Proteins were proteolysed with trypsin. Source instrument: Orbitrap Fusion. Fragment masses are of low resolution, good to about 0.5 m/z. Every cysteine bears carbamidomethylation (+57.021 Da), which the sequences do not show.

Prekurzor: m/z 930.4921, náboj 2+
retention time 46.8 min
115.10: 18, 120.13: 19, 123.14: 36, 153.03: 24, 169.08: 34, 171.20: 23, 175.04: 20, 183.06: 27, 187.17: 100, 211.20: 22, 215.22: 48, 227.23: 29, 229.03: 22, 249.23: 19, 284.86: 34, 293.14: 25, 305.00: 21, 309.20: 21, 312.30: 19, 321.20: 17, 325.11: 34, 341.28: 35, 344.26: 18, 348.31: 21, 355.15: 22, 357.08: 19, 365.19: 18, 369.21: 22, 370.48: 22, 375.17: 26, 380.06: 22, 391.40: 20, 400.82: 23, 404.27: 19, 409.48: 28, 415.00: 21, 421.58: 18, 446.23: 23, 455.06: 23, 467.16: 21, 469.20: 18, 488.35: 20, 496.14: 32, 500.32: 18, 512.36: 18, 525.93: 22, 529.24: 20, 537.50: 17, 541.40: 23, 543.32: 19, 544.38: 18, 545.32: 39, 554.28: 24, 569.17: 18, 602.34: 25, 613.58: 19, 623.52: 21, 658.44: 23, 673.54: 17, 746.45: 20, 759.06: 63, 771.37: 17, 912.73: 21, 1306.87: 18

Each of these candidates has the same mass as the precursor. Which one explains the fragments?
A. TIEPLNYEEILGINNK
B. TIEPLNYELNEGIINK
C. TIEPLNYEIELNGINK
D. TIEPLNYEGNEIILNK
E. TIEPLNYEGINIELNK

A, namely TIEPLNYEEILGINNK. Ion types: b and y; matched: 10 for A, 7 for B, 7 for C, 5 for D and 5 for E.

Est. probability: 99%
Fragment assignments:
187.17	a2
215.22	b2
344.26	b3
375.17	y3
488.35	y4
545.32	y5
554.28	b5
658.44	y6
759.06	y13(2+)
771.37	y7